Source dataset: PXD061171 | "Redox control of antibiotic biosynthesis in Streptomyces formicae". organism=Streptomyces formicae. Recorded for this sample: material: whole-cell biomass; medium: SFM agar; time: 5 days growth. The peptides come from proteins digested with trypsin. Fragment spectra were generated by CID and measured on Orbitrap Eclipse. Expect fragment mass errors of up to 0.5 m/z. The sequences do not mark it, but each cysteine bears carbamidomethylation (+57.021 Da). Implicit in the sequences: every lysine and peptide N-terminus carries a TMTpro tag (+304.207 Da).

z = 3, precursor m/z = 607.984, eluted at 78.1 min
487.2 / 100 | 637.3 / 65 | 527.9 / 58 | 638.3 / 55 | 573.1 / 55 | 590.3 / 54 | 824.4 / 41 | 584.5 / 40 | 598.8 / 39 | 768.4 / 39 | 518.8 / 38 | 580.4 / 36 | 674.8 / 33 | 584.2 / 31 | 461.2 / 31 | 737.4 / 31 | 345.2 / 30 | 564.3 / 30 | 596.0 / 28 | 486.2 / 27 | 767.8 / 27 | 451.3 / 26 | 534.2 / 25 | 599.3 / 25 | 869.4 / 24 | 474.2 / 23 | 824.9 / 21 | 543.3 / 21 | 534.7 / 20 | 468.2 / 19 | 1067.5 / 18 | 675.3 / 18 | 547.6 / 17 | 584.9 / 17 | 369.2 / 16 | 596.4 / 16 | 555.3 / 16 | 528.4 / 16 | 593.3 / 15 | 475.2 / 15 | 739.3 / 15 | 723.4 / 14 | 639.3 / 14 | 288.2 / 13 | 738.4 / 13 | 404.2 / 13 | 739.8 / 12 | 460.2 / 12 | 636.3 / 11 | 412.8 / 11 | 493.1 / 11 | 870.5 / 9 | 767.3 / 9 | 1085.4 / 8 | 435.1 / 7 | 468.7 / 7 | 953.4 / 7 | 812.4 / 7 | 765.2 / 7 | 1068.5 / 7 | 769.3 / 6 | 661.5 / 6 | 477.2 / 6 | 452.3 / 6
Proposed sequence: VAYVSETMYEGIR - 99%
Modified residues: only the fixed ones; Calculated monoisotopic mass: 1820.9303 Da; Intensity explained: 37%; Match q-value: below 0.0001; Species: Streptomyces formicae; Order taken from the database: A2-V4, S5-E6
Interpreted peaks: 288.2 (y2); 345.2 (y3); 404.2 (b1); 435.1 (y7²⁺); 468.2 (b6-H2O²⁺); 474.2 (y4); 477.2 (b6²⁺); 518.8 (b7-H2O²⁺); 527.9 (b7²⁺); 543.3 (y9²⁺); 637.3 (y5); 675.3 (b9²⁺); 737.4 (b4); 738.4 (b4 isotope); 739.3 (b10²⁺); 767.8 (b11²⁺); 768.4 (y6); 769.3 (y6 isotope); 824.4 (b12²⁺); 869.4 (y7); 870.5 (y7 isotope); 953.4 (b6); 1067.5 (y9-H2O); 1085.4 (y9)